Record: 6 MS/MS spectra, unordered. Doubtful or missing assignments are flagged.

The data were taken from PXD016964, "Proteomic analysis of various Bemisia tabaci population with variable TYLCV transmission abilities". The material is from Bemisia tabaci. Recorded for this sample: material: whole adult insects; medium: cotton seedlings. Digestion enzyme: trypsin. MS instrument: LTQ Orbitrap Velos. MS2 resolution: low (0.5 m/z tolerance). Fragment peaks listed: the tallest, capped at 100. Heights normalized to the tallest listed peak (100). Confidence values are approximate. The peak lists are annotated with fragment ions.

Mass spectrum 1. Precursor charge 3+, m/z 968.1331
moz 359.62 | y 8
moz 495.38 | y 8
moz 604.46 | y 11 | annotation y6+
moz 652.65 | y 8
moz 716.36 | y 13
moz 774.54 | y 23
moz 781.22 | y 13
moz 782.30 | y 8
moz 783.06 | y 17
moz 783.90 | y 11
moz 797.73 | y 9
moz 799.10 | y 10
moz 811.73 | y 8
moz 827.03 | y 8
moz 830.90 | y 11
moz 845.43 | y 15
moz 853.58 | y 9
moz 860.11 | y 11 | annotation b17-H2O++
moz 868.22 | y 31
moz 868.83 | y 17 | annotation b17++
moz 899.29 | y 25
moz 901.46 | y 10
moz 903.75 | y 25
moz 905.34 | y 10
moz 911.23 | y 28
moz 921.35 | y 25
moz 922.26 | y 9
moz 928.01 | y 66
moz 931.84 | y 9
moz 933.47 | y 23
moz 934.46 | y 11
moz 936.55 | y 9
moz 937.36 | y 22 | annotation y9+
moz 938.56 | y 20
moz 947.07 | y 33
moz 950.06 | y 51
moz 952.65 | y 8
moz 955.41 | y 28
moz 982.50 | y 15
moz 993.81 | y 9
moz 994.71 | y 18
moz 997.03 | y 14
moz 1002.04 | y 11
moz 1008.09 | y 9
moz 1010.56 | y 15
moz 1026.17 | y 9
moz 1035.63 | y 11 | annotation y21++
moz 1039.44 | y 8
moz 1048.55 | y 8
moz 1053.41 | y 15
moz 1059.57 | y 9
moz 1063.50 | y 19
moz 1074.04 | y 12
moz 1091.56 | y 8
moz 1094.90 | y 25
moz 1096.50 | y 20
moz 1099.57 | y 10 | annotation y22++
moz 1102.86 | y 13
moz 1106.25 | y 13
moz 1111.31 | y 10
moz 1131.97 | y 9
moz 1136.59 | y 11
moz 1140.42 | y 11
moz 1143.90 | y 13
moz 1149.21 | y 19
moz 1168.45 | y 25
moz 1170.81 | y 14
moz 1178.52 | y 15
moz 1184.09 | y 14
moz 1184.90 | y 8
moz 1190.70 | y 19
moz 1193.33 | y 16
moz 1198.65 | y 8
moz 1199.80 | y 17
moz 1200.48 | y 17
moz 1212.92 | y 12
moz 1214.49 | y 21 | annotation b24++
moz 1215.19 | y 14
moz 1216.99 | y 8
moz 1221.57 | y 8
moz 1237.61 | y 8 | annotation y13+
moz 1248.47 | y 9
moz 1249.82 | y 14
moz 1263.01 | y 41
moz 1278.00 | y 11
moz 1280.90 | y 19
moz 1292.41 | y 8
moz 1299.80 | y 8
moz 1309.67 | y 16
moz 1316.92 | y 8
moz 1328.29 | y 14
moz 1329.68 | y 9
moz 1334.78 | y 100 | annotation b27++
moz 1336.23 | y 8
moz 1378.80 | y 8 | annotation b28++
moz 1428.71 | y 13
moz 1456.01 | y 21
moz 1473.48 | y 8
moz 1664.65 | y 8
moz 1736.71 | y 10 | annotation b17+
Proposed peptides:
#1 NMITGTSQADC[Trioxidation]AVLIVAAGTGEFEAGISK [0.25]
#2 another sequence or form [0.75]

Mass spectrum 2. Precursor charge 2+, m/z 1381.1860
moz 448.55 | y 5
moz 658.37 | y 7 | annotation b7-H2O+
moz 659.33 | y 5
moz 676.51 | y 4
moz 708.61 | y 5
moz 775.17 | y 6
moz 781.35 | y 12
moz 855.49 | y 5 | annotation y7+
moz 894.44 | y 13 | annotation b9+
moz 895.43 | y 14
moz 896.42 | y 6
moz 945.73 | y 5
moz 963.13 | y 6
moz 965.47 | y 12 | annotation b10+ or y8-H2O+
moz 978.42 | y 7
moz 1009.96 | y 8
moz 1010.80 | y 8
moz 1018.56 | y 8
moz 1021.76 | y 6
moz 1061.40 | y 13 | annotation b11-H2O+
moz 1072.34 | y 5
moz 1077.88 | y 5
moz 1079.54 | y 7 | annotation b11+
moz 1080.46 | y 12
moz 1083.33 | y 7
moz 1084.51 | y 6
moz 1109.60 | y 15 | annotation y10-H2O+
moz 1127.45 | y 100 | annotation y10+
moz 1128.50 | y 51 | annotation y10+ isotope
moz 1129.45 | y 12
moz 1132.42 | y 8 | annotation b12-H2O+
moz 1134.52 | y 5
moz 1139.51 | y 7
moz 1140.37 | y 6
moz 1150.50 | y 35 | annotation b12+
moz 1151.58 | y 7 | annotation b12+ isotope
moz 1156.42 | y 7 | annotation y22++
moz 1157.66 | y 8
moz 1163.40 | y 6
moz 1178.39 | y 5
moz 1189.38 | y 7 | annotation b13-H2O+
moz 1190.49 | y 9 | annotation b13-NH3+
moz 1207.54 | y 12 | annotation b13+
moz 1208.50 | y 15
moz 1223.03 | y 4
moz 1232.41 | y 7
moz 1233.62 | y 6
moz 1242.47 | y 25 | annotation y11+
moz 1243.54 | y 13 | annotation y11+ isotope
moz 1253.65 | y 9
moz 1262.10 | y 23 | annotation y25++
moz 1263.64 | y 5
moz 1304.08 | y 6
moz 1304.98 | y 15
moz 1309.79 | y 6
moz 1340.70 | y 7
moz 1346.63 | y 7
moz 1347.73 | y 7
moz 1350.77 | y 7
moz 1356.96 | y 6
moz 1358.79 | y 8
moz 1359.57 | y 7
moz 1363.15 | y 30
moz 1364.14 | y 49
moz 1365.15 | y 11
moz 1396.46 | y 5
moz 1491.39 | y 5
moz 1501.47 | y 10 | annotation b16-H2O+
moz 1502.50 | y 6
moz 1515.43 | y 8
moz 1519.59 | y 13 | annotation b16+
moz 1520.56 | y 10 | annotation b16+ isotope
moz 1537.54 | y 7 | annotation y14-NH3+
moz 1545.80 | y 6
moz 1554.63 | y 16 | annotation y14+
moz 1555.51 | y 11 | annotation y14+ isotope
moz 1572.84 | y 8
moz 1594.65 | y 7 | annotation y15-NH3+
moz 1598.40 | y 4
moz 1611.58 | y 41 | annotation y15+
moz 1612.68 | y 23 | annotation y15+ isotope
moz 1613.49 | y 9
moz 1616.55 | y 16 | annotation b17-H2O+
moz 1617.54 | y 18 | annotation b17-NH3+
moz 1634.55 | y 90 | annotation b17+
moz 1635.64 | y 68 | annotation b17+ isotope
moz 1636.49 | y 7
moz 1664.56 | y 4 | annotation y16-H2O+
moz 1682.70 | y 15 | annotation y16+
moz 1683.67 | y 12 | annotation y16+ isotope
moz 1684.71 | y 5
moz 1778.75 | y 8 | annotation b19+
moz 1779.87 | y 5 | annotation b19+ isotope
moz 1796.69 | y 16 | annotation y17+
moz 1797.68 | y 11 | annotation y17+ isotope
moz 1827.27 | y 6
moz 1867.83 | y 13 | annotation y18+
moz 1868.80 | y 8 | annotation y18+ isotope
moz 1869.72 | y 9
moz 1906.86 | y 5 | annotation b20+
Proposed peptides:
#1 HTGPGILSMANAGPNTN[Deamidated]GSQFFITTVK [0.98]

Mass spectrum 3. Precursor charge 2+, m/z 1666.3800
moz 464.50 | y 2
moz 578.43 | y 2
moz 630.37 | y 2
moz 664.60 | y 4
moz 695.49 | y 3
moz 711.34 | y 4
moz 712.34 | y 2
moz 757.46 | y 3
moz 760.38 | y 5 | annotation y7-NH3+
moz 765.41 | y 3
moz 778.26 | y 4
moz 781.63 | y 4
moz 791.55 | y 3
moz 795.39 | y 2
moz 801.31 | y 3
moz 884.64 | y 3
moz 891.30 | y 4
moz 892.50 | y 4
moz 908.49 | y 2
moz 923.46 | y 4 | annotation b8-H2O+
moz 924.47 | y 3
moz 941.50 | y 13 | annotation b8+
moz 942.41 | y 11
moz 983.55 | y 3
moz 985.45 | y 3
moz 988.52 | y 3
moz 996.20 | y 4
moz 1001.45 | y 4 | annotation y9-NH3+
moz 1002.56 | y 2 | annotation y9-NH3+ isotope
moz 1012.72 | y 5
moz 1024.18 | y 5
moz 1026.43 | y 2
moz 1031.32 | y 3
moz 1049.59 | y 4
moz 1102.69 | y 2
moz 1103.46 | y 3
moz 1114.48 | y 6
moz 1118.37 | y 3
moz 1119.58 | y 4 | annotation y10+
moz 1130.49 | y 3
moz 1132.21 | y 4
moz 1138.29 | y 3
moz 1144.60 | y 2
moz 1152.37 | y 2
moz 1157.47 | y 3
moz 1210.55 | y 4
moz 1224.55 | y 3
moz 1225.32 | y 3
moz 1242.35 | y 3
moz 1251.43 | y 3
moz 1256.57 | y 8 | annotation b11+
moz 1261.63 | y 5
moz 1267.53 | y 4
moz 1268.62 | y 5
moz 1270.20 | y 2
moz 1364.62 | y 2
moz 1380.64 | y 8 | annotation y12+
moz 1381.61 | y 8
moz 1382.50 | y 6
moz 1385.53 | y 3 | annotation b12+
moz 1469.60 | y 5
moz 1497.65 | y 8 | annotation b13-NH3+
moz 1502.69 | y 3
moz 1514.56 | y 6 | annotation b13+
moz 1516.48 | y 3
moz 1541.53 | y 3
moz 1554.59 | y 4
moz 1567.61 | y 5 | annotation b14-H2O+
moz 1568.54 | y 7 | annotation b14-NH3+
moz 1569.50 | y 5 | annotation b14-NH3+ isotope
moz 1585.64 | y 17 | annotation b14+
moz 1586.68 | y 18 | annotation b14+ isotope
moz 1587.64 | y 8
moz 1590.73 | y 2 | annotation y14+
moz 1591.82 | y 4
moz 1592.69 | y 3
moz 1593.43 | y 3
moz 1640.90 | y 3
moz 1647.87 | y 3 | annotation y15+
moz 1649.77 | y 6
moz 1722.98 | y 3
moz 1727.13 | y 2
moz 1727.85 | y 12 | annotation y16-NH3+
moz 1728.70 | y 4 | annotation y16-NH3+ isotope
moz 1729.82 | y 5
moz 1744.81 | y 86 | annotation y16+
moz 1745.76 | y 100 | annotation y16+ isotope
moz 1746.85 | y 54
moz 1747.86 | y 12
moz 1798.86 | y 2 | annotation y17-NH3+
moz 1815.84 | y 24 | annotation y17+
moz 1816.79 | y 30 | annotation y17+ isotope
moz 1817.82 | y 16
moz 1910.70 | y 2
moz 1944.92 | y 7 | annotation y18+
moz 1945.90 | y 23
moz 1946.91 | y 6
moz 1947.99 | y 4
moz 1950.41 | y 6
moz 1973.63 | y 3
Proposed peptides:
#1 LVNEKELDAMLEEAPGPINFTQLLSLFAAR via the M+2 peak [0.85]
#2 LVNEKELDAMLEEAPGPINFTQ[Deamidated]LLSLFAAR via the M+1 peak [0.05]
The extra dalton could be deamidation or an isotope peak.

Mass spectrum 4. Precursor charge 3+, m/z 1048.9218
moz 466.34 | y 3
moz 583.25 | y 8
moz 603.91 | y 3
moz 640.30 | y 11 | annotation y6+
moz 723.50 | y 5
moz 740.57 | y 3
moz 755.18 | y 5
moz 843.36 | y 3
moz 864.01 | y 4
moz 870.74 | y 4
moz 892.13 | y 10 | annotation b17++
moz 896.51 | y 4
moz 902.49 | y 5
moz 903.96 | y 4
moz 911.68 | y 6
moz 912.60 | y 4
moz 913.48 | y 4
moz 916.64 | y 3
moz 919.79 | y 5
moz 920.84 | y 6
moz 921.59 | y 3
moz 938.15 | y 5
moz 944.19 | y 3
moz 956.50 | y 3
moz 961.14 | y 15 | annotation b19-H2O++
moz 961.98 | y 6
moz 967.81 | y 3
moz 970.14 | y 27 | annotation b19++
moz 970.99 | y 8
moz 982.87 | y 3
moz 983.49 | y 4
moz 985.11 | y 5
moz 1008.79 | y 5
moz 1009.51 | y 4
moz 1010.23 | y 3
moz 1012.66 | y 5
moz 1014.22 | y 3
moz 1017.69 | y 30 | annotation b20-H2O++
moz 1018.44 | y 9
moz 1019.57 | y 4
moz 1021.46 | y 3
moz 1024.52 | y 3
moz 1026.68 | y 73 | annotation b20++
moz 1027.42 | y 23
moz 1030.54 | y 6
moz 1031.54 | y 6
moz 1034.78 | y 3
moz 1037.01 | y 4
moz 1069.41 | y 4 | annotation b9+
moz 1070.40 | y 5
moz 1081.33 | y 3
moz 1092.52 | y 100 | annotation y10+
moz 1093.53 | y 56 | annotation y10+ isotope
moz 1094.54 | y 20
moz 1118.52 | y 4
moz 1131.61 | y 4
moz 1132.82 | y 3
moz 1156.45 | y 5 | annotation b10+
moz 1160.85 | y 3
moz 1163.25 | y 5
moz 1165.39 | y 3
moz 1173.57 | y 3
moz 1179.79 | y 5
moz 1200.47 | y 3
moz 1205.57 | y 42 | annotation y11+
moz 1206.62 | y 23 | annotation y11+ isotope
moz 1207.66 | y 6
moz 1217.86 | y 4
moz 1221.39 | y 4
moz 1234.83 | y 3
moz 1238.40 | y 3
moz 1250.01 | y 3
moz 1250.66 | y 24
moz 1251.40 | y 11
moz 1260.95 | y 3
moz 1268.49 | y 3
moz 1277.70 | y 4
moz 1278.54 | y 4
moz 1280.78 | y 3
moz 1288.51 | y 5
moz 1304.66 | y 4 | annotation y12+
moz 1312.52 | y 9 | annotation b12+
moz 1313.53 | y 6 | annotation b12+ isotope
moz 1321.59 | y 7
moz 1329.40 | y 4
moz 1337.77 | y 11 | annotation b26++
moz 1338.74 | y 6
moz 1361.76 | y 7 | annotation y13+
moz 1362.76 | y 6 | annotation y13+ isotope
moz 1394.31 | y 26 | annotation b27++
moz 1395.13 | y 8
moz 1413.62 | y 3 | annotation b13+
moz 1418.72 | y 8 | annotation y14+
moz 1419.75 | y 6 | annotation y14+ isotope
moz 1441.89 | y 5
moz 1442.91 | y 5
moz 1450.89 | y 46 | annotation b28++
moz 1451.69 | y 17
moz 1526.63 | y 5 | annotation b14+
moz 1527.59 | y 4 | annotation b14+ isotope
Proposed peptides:
#1 NDEELNKLLSGVTIAQGGVLPNIQAVLLPK via the M+1 peak [0.75]
#2 NDEELNKLLSGVTIAQGGVLPN[Deamidated]IQAVLLPK [0.10]
#3 another sequence or form [0.15]

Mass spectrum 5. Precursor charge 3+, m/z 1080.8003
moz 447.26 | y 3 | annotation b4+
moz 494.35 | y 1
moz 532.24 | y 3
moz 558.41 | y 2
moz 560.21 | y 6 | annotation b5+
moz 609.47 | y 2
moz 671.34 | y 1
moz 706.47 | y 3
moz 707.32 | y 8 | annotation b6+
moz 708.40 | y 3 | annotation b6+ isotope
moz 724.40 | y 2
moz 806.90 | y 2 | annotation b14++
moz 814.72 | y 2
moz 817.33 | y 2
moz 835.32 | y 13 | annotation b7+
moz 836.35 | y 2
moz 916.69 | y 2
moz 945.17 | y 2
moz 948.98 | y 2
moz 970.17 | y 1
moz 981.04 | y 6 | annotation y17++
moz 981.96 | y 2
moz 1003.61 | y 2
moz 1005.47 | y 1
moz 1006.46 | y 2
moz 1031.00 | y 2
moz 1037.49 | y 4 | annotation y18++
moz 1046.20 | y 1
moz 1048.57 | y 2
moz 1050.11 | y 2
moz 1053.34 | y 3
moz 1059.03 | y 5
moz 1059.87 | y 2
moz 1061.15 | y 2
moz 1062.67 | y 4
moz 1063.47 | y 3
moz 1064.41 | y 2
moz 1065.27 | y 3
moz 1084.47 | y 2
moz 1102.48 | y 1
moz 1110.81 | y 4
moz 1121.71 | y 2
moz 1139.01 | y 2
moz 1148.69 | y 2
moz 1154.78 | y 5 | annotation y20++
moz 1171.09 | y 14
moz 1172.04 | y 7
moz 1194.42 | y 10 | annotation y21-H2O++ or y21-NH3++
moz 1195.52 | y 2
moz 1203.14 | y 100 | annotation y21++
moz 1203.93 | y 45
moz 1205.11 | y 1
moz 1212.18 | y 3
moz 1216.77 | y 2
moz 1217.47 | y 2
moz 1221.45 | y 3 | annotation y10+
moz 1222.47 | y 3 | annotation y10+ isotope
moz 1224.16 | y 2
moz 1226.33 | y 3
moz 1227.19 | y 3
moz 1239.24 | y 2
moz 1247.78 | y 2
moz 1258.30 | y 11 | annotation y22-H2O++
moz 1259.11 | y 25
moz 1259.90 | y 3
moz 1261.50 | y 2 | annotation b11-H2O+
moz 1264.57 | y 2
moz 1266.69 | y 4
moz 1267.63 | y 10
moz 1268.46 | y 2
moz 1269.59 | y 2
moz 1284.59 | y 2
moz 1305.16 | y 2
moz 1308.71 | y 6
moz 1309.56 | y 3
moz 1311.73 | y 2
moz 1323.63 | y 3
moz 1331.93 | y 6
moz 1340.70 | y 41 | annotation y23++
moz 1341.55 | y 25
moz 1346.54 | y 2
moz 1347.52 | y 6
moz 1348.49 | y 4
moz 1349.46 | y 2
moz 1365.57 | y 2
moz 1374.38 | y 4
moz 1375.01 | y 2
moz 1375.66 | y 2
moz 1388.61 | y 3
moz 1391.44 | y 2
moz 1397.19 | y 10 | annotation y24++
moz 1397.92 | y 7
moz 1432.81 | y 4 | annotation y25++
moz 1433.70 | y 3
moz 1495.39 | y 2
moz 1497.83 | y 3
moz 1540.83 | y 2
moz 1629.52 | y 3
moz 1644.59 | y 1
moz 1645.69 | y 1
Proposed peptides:
#1 C[Methylthio]PEALFQPSFLGM[Oxidation]ESC[Methylthio]GIHETVYNSIMK via the M+1 peak [0.90]

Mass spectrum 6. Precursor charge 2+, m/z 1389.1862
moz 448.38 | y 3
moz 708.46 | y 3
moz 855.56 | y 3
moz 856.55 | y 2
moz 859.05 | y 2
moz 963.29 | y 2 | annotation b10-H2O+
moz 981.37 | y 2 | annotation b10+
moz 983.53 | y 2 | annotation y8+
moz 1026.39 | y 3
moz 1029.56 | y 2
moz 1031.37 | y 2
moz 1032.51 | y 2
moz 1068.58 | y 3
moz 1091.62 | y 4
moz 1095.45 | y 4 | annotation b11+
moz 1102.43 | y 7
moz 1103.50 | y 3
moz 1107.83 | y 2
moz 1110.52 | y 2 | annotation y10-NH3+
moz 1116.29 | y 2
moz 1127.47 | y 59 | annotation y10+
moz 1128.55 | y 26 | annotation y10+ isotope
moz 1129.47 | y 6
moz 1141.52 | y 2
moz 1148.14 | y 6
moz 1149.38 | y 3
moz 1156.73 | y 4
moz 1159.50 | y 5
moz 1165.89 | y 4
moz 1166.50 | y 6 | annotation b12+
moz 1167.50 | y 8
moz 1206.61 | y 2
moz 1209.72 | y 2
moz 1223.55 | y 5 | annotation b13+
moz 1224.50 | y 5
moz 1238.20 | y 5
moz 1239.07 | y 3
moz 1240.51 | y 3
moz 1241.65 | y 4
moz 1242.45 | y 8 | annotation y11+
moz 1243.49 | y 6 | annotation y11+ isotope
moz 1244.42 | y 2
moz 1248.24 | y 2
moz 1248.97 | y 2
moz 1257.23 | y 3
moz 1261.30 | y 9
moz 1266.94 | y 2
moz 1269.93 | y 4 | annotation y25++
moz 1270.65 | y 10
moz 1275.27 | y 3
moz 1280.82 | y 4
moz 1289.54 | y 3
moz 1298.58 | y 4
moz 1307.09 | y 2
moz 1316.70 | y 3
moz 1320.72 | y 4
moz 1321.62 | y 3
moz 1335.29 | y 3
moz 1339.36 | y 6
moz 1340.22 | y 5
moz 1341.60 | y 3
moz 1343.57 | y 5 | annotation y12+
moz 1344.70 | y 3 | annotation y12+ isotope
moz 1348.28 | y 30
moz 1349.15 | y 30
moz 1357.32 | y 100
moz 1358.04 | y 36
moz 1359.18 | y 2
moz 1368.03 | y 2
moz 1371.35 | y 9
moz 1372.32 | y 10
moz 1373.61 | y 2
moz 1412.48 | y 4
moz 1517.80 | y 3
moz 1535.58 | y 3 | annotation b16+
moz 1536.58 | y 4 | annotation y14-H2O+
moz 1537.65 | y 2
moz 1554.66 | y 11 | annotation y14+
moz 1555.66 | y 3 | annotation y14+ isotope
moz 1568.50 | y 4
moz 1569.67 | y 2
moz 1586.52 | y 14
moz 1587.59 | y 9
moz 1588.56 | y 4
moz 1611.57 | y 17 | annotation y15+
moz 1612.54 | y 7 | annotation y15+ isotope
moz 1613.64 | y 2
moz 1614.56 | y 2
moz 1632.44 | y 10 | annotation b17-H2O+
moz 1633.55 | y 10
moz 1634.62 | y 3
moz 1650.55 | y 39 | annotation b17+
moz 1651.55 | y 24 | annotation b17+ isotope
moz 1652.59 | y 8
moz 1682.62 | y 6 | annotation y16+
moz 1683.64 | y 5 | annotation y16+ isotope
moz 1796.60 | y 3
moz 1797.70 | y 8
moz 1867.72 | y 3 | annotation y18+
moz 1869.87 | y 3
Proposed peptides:
#1 HTGPGILSM[Oxidation]ANAGPNTN[Deamidated]GSQFFITTVK [0.98]